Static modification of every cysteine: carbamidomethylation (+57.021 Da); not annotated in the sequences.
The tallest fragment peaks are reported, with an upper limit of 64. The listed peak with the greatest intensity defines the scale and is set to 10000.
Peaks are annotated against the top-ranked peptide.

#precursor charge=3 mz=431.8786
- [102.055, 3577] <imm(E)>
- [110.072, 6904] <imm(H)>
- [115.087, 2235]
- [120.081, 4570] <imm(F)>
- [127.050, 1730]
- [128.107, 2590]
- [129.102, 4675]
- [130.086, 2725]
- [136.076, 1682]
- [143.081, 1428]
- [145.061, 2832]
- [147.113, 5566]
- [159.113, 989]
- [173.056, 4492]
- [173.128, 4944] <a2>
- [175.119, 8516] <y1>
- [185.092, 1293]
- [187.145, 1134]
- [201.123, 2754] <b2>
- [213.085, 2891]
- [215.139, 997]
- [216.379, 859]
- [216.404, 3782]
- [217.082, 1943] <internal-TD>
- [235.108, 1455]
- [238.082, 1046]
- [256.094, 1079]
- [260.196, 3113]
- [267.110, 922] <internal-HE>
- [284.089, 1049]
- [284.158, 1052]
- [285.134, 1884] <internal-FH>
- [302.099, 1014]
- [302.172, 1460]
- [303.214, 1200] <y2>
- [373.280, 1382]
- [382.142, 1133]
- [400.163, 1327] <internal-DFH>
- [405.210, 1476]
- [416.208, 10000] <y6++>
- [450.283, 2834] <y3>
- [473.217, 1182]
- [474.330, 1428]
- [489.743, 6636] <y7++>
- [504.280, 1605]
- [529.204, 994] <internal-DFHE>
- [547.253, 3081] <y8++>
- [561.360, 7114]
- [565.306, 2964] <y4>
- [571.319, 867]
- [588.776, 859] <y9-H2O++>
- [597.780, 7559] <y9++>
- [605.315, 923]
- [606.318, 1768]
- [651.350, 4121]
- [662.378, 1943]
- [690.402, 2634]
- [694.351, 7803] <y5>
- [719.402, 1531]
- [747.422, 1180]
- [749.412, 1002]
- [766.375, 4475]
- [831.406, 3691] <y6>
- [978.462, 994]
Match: VTDFHEDFKR
Certainty: 99%
Not ruled out: none in contention
Modified residues: none | Error: -0.8 ppm | Intensity explained: 49% | Bonds covered: 9 of 9 | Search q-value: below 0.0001 | Observed mass: 1292.614 Da | Stretches of unproven order: none
Probably co-isolated: DGESTLLK, 2+, precursor 431.73. Ions: y1 = 147.11; b2 = 173.06; y2 = 260.20; b3 = 302.10; y3 = 373.28; y4 = 474.33; y5 = 561.36; y6 = 690.40; y7 = 747.42

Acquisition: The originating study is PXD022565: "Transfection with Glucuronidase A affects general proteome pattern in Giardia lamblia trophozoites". Species sampled: Giardia duodenalis assemblage B. Sample conditions: strain: WBC6; material: trophozoites; genotype: wild type (untransfected); medium: modified TYI-S-33. Enzyme: trypsin. Note that the data were acquired on Q Exactive HF with HCD fragmentation.